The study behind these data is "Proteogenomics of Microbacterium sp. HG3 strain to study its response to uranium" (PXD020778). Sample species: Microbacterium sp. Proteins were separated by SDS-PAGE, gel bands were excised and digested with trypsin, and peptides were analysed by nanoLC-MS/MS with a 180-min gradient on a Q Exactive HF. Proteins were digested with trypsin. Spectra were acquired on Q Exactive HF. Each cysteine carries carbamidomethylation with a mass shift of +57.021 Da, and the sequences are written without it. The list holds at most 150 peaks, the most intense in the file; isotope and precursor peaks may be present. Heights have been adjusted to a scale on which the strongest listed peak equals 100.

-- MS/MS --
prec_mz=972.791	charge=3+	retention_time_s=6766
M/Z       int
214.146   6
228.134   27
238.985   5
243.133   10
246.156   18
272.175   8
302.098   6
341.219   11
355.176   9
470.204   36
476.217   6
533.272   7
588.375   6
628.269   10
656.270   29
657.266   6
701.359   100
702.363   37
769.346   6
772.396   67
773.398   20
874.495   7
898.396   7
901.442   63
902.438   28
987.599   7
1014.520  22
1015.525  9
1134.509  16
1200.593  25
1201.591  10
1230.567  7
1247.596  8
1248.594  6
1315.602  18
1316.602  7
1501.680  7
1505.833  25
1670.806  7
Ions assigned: 246.156 = y2 +AR, 533.272 = y5 +ASE, 701.359 = y7 +PA, 772.396 = y8 +A, 901.442 = y9 +E, 1014.520 = y10 +L, 1200.593 = y12 +GE, 1315.602 = y13 +D, 1501.680 = y14 +W, 1134.509 = b9, 1247.596 = b10 +I, 1230.567 = b10-NH3, 272.175 = a2, 243.133 = IE internal, 302.098 = DGE internal, 355.176 = PAW internal, 470.204 = PAWD internal, 476.217 = FVND internal, 656.270 = PAWDGE internal, 702.363 = y7 isotope, 773.398 = y8 isotope, 902.438 = y9 isotope, 1015.525 = y10 isotope, 1201.591 = y12 isotope, 1248.594 = b10 isotope, 1316.602 = y13 isotope
Peptide: WIETEFVNDIPAWDGELEAPAASEAR
Posterior probability: 90%
Intensity explained: 82%
Cleavages seen: 11 of 25